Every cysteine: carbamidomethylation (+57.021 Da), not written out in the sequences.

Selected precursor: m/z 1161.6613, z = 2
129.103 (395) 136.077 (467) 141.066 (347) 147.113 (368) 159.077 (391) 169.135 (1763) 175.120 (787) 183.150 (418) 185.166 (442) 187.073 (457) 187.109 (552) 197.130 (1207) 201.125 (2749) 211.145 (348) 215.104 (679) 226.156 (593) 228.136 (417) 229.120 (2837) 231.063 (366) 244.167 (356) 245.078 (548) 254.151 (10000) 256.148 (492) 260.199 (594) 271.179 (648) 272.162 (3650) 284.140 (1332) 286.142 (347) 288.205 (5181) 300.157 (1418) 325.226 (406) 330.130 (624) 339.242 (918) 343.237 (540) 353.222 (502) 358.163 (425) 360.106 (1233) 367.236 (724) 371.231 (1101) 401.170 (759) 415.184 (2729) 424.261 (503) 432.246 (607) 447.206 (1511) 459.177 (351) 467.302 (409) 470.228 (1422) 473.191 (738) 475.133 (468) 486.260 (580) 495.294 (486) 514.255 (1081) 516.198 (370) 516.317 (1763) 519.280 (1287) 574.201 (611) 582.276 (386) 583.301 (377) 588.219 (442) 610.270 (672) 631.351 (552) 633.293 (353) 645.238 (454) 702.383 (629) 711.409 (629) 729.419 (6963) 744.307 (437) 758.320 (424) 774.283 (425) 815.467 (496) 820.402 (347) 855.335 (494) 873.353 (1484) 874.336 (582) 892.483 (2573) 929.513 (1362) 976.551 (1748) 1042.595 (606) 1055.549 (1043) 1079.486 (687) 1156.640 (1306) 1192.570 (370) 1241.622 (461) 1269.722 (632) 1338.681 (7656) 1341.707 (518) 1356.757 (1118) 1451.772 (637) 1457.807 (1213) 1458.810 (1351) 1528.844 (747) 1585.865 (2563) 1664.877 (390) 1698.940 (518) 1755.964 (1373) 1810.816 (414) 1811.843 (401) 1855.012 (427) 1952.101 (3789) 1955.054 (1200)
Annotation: 175.120: y1 +R | 288.205: y2 +L | 516.317: y4 +LD | 631.351: y5 +D | 702.383: y6 +A | 815.467: y7 +L | 929.513: y8 +N | 1042.595: y9 +I | 1156.640: y10 +N | 1269.722: y11 +L | 1356.757: y12 +S | 1457.807: y13 +T | 1528.844: y14 +A | 1585.865: y15 +G | 1698.940: y16 +L | 1755.964: y17 +G | 1952.101: y19 +PV | 976.551: y19(2+) | 159.077: b2 +GT | 272.162: b3 +I | 371.231: b4 +V | 271.179: y2-NH3 | 141.066: b2-H2O | 254.151: b3-H2O | 353.222: b4-H2O | 244.167: a3 | 343.237: a4 | 228.136: internal GLG | 367.236: internal PVGL | 424.261: internal PVGLG | 495.294: internal PVGLGA | 1458.810: y13 M+1
Call: GTIVPVGLGATSLNINLADLDLR
Conf.: almost certain
Other contenders: none close
PTMs: none | Elemental formula: C102H176N28O33 | Calculated mass: 2321.2955 Da | Explained intensity: 42% | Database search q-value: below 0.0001 | From protein: Adh5p (ADH5, A0A1D8PS45) | Residues: 255-277 | Taxon: Candida albicans | Observed mass: 2321.308 Da | Residues the ladder does not order: G1-T2, P5-V6, L20-D21
Likely interfering peptide: DLADVDDEIPWYYPLSGDLK (2+), giving 147.113: y1 | 229.120: b2 | 260.199: y2 | 300.157: b3 | 415.184: b4 | 432.246: y4 | 514.255: b5 | 519.280: y5 | 729.419: y7 | 744.307: b7 | 873.353: b8 | 892.483: y8 | 1055.549: y9 | 1241.622: y10 | 1338.681: y11 | 1451.772: y12

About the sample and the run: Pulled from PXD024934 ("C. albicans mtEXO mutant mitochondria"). Taxonomy: Candida albicans. Peptides were generated by digestion with trypsin. Recorded with HCD fragmentation (instrument: LTQ Orbitrap Elite).